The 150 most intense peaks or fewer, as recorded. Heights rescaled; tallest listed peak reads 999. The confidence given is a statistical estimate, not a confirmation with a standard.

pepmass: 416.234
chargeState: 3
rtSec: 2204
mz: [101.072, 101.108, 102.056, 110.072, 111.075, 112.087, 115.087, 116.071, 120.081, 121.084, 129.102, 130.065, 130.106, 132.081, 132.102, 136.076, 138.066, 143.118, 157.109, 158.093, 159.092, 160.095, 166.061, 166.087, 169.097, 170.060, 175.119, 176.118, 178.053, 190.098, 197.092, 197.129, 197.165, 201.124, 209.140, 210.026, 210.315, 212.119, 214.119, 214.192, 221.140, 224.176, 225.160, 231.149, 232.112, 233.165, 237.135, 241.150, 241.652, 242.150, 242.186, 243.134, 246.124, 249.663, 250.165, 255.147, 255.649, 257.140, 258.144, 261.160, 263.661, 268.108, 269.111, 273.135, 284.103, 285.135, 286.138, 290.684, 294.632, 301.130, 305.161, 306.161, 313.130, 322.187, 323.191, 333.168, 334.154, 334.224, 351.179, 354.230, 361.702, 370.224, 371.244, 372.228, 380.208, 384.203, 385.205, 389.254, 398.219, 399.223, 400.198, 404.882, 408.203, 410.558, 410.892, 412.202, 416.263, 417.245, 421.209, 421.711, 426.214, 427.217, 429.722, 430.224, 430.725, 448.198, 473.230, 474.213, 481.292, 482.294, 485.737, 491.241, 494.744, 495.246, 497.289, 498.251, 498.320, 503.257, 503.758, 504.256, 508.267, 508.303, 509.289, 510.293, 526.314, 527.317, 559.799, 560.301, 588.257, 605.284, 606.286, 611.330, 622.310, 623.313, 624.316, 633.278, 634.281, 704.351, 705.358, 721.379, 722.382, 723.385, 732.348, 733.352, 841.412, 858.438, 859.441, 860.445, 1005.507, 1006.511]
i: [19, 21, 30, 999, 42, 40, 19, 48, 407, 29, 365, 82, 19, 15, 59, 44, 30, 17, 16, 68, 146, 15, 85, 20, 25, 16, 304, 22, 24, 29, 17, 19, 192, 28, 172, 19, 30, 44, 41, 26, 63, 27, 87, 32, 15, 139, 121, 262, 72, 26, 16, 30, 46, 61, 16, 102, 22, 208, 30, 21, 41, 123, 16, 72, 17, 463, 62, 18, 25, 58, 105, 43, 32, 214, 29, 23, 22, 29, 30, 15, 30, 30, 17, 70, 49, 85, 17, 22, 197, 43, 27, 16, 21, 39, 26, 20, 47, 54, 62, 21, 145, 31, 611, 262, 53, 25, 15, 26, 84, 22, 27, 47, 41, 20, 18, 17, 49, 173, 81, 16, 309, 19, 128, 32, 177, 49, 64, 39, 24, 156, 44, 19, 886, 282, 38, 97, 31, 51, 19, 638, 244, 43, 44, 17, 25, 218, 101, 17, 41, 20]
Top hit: KIFHVNWFR
How sure: 99%
Monoisotopic mass: 1245.6771 Da
Share of listed intensity explained: 77%
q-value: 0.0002
Neutral mass: 1245.680 Da
Order taken from the database: none
Fragment assignments: 101.11: a1, 110.07: Imm-H, 111.08: Imm-H isotope, 112.09: Imm-R-17, 120.08: Imm-F, 121.08: Imm-F isotope, 157.11: y1-18, 158.09: y1-17, 159.09: Imm-W, 160.10: Imm-W isotope, 175.12: y1, 209.14: int HV-28, 214.12: int VN, 214.19: a2, 224.18: b2-18, 225.16: b2-17, 233.17: int IF-28, 237.14: int HV, 242.19: b2, 246.12: y3-17^2+, 255.15: b4-17^2+, 255.65: b4-17^2+ isotope, 257.14: int FH-28, 258.14: int FH-28 isotope, 261.16: int IF, 263.66: b4^2+, 273.14: int NW-28, 285.14: int FH, 286.14: int FH isotope, 301.13: int NW, 305.16: y2-17, 306.16: int WF-28, 322.19: y2, 323.19: y2 isotope, 334.15: int WF, 351.18: int HVN, 361.70: b6-17^2+, 371.24: b3-18, 372.23: b3-17, 384.20: int FHV, 385.21: int FHV isotope, 389.25: b3, 398.22: int IFH, 399.22: int IFH isotope, 400.20: int VNW, 410.56: p-17^3+, 410.89: p-17^3+ isotope, 421.21: y6-17^2+, 421.71: y6-17^2+ isotope, 429.72: y6^2+, 430.22: y6^2+ isotope, 430.73: y6^2+ 2nd isotope, 448.20: int NWF, 491.24: y3-17, 494.74: y7-17^2+, 495.25: y7-17^2+ isotope, 497.29: int IFHV, 498.32: a4, 503.26: y7^2+, 503.76: y7^2+ isotope, 504.26: y7^2+ 2nd isotope, 508.27: y3, 508.30: b4-18, 509.29: b4-17, 510.29: b4-17 isotope, 526.31: b4, 527.32: b4 isotope, 559.80: y8^2+, 560.30: y8^2+ isotope, 605.28: y4-17, 606.29: y4-17 isotope, 622.31: y4, 623.31: y4 isotope, 624.32: y4 2nd isotope, 704.35: y5-17, 705.36: y5-17 isotope, 721.38: y5, 722.38: y5 isotope, 723.39: y5 2nd isotope, 841.41: y6-17, 858.44: y6, 859.44: y6 isotope, 860.45: y6 2nd isotope, 1005.51: y7, 1006.51: y7 isotope

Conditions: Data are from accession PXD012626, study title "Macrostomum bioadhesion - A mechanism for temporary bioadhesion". The sample was obtained from Macrostomum lignano. Sample conditions: strain: DV1; material: tail tissue; extract: deglycosylated. The sample was digested using Lys-N. Instrument used: Q Exactive. Fragmentation used: HCD.